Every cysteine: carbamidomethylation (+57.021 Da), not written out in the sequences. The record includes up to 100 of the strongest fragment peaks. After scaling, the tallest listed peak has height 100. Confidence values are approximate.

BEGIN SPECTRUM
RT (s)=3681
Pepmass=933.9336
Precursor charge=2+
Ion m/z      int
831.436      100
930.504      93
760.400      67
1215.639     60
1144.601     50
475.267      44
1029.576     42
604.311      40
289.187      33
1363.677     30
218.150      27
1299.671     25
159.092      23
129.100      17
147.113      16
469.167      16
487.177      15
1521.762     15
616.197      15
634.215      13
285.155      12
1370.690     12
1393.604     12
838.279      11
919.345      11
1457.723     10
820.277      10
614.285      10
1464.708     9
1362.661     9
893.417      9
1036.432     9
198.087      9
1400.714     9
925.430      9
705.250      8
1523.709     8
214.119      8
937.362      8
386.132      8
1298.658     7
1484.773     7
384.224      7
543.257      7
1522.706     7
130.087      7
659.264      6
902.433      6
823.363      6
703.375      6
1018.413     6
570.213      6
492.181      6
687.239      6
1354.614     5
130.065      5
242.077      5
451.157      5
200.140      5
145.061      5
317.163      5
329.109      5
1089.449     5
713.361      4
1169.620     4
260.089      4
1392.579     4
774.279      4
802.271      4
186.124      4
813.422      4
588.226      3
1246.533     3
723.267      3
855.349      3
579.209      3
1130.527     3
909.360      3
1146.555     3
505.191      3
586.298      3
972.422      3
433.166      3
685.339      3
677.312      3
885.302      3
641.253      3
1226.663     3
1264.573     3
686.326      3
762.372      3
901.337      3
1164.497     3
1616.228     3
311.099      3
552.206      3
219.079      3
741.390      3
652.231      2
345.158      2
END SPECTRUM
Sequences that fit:
1. SN[Deamidated]GSGTM[Oxidation]ADVVAGVEWAAK	firm, 98%
Chemical formula: C78H123N21O30S
Precursor error: +3.3 ppm
Matched intensity: 67%
Bond coverage: 14 of 18
Protein match: Uncharacterized protein (SMACR_01351, A0A8S8ZR45)
Order taken from the database: S1-G3, S4-T6
Peaks accounted for:
* 147.113 = y1
* 218.150 = y2
* 289.187 = y3
* 475.267 = y4
* 604.311 = y5
* 703.375 = y6
* 760.400 = y7
* 831.436 = y8
* 930.504 = y9
* 1029.576 = y10
* 1144.601 = y11
* 1215.639 = y12
* 1362.661 = y13
* 260.089 = b3
* 505.191 = b6
* 652.231 = b7
* 723.267 = b8
* 838.279 = b9
* 937.362 = b10
* 1036.432 = b11
* 1164.497 = b13
* 1392.579 = b15
* 130.087 = y1-NH3
* 200.140 = y2-H2O
* 586.298 = y5-H2O
* 813.422 = y8-H2O
* 242.077 = b3-H2O
* 329.109 = b4-H2O
* 386.132 = b5-H2O
* 487.177 = b6-H2O
* 588.226 = b7-CH4SO
* 634.215 = b7-H2O
* 659.264 = b8-CH4SO
* 705.250 = b8-H2O
* 820.277 = b9-H2O
* 919.345 = b10-H2O
* 972.422 = b11-CH4SO
* 1018.413 = b11-H2O
* 1089.449 = b12-H2O
* 1246.533 = b14-NH3
* 909.360 = a10
* 925.430 = precursor-NH3^2
* 145.061 = int. GS
* 219.079 = int. M[Oxidation]A
* 159.092 = imm. W

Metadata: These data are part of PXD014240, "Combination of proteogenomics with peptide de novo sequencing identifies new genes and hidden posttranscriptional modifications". Sample: Sordaria macrospora. The sample: strain: R19027 (wild type); genotype: wild type; genome: PRJNA391581; material: mycelium; time: 7 days; medium: BMM liquid medium; method: trypsin digestion, pH 8. Cleavage enzyme: trypsin.